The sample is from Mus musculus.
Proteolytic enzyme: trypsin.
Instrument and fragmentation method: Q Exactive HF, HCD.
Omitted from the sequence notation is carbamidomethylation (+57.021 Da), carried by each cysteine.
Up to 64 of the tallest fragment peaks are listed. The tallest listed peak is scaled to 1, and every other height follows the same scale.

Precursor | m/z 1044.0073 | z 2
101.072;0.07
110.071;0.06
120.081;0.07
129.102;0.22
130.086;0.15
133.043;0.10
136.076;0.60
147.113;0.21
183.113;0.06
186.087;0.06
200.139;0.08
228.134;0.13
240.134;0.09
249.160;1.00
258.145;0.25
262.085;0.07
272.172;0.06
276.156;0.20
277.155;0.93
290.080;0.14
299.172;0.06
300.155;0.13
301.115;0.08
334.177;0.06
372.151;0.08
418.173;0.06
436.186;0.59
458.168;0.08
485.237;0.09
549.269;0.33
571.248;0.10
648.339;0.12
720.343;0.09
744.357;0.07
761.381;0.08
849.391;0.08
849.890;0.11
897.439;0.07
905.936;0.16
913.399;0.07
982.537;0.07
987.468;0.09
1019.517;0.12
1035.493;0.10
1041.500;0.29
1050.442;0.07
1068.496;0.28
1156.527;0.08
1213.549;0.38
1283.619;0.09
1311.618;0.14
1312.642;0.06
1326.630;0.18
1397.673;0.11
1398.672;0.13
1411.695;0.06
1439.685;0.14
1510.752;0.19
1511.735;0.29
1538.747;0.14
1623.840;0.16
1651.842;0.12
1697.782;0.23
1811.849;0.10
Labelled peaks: [(101.072, "Q immonium"), (129.102, "y1-H2O"), (130.086, "y1-NH3"), (133.043, "C(cam) immonium"), (136.076, "Y immonium"), (147.113, "y1"), (186.087, "internal NA"), (200.139, "internal VQ-CO"), (228.134, "internal VQ"), (249.160, "a2"), (258.145, "y2-H2O"), (262.085, "internal CE-CO"), (276.156, "y2"), (277.155, "b2"), (290.080, "internal CE"), (299.172, "internal NAL"), (300.155, "internal IGE"), (301.115, "internal GEN"), (334.177, "internal YIG"), (372.151, "internal GENA"), (418.173, "y3-H2O"), (436.186, "y3"), (549.269, "y4"), (648.339, "y5"), (744.357, "b7-NH3"), (761.381, "b7"), (849.391, "y16^2"), (849.890, "y16^2 M+1"), (905.936, "y17^2"), (987.468, "y18^2"), (1019.517, "y9"), (1035.493, "p-NH3^2"), (1068.496, "b10"), (1156.527, "y10"), (1213.549, "y11"), (1283.619, "a13"), (1311.618, "b13"), (1326.630, "y12"), (1397.673, "y13"), (1398.672, "y13 M+1"), (1439.685, "b14"), (1510.752, "a15"), (1538.747, "b15"), (1623.840, "a16"), (1651.842, "b16"), (1697.782, "y16"), (1811.849, "b17")]
Top hit: LYIGENALGDSGVQVLCEK with a sodium ion in place of a proton (+21.982 Da); the site is not settled
Certainty: good
From protein: NACHT, LRR and PYD domains-containing protein 3 (Nlrp3, Q8R4B8); Protein positions: 857-875